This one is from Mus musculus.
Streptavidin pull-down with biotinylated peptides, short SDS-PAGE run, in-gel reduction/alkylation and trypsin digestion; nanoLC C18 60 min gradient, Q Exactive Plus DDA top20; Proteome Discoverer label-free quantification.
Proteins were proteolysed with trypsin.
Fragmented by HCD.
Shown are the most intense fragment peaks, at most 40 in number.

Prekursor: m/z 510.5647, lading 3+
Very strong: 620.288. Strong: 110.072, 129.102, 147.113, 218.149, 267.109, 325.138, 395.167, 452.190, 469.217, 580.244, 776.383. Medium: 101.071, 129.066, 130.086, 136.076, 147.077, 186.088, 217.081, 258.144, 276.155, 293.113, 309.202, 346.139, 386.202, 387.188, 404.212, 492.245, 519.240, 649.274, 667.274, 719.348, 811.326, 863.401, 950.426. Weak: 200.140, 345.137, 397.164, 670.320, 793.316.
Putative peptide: HEGAGQSSGVTDQEK
Confidence: 0.99
Chemical formula: C60H96N20O27; Theoretical neutral mass: 1528.6754 Da; Precursor error: -2.0 ppm; Share of listed intensity explained: 78%; Cleavages seen: 12 of 14; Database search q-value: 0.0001; Protein: CCR4-NOT transcription complex subunit 10 (Cnot10, Q8BH15); Protein positions: 14-28; Measured neutral mass: 1528.672 Da; Residues the ladder does not order: H1-E2, G3-A4
Peak identities:
- Imm-Q, 101.071
- Imm-H, 110.072
- int. GA, 129.066
- y1-H2O, 129.102
- y1-NH3, 130.086
- y1, 147.113
- int. GQ, 186.088
- int. TD, 217.081
- y2-H2O, 258.144
- b2, 267.109
- y2, 276.155
- b7-H2O 2+, 325.138
- int. TDQ, 345.137
- y3-H2O, 386.202
- y3-NH3, 387.188
- b4, 395.167
- b9-H2O 2+, 397.164
- y3, 404.212
- b5, 452.190
- y4, 519.240
- b6, 580.244
- y5, 620.288
- b7-H2O, 649.274
- b7, 667.274
- y6, 719.348
- y7, 776.383
- b9-H2O, 793.316
- b9, 811.326
- y8, 863.401
- y9, 950.426